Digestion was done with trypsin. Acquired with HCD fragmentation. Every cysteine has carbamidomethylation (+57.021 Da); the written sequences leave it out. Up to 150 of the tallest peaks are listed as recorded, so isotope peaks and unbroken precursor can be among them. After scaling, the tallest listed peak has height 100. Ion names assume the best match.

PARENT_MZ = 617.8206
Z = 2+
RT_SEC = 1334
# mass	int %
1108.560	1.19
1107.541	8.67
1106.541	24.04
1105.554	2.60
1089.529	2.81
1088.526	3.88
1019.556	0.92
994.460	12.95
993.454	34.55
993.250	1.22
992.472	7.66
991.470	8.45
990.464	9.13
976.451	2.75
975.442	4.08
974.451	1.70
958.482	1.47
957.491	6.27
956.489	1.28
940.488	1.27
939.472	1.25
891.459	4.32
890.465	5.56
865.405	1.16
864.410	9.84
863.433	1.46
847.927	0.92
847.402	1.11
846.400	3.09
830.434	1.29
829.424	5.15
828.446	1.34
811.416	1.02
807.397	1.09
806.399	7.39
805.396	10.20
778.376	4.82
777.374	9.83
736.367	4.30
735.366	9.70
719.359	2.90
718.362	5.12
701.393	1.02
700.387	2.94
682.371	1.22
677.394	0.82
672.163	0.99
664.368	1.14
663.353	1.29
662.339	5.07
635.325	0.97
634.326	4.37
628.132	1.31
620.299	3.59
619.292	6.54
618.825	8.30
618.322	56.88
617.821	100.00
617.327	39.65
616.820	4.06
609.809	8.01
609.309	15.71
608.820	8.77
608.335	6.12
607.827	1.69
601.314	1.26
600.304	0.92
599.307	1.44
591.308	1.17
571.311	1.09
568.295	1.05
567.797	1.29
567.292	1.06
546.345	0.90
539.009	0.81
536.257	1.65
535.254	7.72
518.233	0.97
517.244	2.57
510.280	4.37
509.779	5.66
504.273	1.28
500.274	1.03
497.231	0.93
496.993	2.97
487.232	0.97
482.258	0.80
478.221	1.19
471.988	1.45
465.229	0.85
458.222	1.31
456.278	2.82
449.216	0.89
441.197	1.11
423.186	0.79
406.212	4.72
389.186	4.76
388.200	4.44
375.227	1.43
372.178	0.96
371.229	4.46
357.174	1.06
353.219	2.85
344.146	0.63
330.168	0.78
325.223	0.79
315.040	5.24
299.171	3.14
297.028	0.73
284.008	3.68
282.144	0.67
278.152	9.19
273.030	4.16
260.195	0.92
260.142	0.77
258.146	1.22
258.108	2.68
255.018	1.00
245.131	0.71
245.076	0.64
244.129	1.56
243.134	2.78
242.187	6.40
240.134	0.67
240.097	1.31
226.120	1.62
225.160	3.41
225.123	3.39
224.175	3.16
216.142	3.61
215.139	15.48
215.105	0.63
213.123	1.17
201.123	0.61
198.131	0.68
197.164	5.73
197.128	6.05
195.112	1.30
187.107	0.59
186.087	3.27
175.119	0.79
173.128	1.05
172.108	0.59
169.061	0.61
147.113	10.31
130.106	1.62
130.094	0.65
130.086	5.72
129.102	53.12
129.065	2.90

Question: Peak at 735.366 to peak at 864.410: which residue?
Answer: The observed gap, 129.044, agrees with the residue mass of glutamine (Q) with deamidation, 129.043.

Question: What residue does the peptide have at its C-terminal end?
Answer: K, lysine.

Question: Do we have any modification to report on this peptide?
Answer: Yes, the peptide carries deamidation on Q4.

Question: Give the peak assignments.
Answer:
129.102	y1-H2O
130.086	y1-NH3
130.106	y1-H2O isotope
147.113	y1
173.128	internal TV-CO
201.123	internal TV
215.139	internal LE-CO
216.142	internal LE-CO isotope
224.175	b2-H2O
225.123	internal LE-H2O
225.160	b2-NH3
240.097	internal EQ-H2O
242.187	b2
243.134	internal LE
258.108	internal EQ
260.142	y2-H2O
278.152	y2
330.168	internal Q(deam)TV
353.219	b3-H2O
357.174	internal VEQ
371.229	b3
372.178	internal LEQ(deam)
388.200	y3-H2O
389.186	y3-NH3
406.212	y3
458.222	internal TVEQ
482.258	b4-H2O
497.231	y8 2+
500.274	b4
517.244	y4-H2O
518.233	y4-NH3
535.254	y4
536.257	y4 isotope
601.314	b5
608.820	precursor-H2O 2+
609.309	precursor-NH3 2+
609.809	precursor-NH3 2+ isotope
617.821	precursor 2+
618.322	precursor 2+ isotope
618.825	precursor 2+ 2nd isotope
634.326	y5
635.325	y5 isotope
682.371	b6-H2O
700.387	b6
701.393	b6 isotope
735.366	y6
736.367	y6 isotope
811.416	b7-H2O
829.424	b7
830.434	b7 isotope
846.400	y7-H2O
847.402	y7-H2O isotope
864.410	y7
939.472	b8-H2O
957.491	b8
975.442	y8-H2O
976.451	y8-H2O isotope
993.454	y8
994.460	y8 isotope
1088.526	b9
1089.529	b9 isotope
1106.541	y9
1107.541	y9 isotope

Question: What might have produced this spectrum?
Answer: KLEQ(deam)TVEQMK
Chance of being right: 99%

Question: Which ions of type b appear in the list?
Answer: b2, b3, b4, b5, b6, b7, b8 and b9.

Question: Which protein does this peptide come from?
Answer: Calcium-binding and coiled-coil domain-containing protein 2 (CALCOCO2, Q13137), residues 281 to 290.